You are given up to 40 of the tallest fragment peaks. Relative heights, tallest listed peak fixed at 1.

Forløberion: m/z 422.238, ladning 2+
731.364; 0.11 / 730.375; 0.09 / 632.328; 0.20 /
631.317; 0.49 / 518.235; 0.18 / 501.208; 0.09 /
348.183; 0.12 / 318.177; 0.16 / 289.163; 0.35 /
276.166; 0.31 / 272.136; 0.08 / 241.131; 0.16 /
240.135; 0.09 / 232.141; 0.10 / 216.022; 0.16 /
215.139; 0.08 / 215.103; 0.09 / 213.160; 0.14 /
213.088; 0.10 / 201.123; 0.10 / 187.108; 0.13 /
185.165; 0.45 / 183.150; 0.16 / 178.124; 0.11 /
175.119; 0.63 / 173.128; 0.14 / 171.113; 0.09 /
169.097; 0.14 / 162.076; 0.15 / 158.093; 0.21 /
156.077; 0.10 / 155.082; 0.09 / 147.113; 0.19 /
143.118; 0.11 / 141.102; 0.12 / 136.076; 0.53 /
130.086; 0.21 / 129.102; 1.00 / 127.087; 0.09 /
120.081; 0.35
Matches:
* LVINDGGR	99%
Modifications: none | Formula: C35H62N12O12 | Monoisotopic mass: 842.4610 Da | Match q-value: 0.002 | Cleavage: one end was not made by the enzyme | Order not shown by the fragments: L1-V2, N4-D5
What each peak is: 175.119 [y1]; 631.317 [y6]; 185.165 [a2]; 289.163 [y3]; 158.093 [y1-NH3]; 518.235 [y5]; 213.160 [b2]; 232.141 [y2]; 501.208 [y5-NH3]; 272.136 [y3-NH3]

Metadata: Sample conditions: material: conidial surface peptides (trypsin shaving); medium: potato dextrose agar. Protease used: trypsin. The spectra were recorded on Q Exactive HF.